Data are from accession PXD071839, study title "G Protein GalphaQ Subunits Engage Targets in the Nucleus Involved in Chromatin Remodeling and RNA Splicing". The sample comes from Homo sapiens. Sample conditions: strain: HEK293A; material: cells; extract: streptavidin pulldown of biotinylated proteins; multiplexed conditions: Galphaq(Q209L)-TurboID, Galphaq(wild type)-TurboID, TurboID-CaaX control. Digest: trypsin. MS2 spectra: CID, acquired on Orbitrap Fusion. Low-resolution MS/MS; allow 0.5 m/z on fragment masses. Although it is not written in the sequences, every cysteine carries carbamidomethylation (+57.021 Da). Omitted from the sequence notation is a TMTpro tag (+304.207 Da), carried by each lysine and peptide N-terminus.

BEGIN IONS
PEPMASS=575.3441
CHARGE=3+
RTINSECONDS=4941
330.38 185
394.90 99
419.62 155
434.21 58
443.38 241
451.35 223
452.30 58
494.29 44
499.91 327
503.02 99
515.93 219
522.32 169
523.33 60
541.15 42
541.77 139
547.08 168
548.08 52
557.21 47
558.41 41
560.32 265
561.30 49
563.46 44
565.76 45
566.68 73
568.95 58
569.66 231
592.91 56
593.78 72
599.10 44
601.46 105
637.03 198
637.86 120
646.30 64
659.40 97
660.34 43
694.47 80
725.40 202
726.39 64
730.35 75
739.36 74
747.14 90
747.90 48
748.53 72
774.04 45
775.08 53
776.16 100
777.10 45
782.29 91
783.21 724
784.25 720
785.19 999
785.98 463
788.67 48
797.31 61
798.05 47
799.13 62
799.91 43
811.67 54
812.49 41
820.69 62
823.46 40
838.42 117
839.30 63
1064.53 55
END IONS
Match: RVVELENEK (0.95)
PTMs: only the fixed ones | Precursor mass error: -1.2 ppm | Share of listed intensity explained: 18% | Backbone bonds with an ion: 5 of 8 | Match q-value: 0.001 | Protein match: Golgin subfamily B member 1 (GOLGB1, Q14789) | Residues whose order the peaks leave open: R1-V2, N7-K9
Matched peaks:
330.38: b3++
394.90: b4++
434.21: y1-NH3+
451.35: y1+ or b5++
515.93: b6++
560.32: b2+
561.30: b2+ isotope
569.66: precursor-H2O+++
659.40: b3+
660.34: b3+ isotope
694.47: y3+
823.46: y4+